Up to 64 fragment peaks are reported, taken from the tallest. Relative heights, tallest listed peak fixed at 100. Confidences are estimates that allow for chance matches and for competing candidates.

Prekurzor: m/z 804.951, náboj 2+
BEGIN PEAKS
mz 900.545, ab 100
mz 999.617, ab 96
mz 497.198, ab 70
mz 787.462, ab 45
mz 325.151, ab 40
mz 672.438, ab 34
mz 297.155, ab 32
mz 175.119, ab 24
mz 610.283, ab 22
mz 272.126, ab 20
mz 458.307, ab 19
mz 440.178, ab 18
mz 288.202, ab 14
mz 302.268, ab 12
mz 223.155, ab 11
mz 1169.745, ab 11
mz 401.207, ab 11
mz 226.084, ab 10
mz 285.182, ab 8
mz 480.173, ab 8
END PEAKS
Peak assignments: y1 (175.119) | b2 (226.084) | VDG internal (272.126) | y2 (288.202) | a3 (297.155) | b3 (325.151) | b4 (440.178) | y4 (458.307) | b5-NH3 (480.173) | b5 (497.198) | b6 (610.283) | y6 (672.438) | y7 (787.462) | y8 (900.545) | y9 (999.617)
Call: [Gln->pyro-Glu]-QNVDGLVLDTLAVIR
Estimated probability: 0.99
Theoretical neutral mass: 1607.8883 Da | Matched intensity: 91% | Protein: RING finger and SPRY domain-containing protein 1 (RSPRY1, Q96DX4) | Position in protein: 98-112 | Protein's organism: Homo sapiens | Measured neutral mass: 1607.887 Da | Order taken from the database: Q1-N2, T10-L11, A12-V13

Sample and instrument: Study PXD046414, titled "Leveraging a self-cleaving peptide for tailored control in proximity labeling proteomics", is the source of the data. Taxon: Homo sapiens. Recorded for this sample: material: cells; extract: streptavidin pull-down of biotinylated proteins. The protease here was trypsin. Analysis was carried out on Q Exactive HF. Charge deconvolution was applied to those fragments whose charge was readable.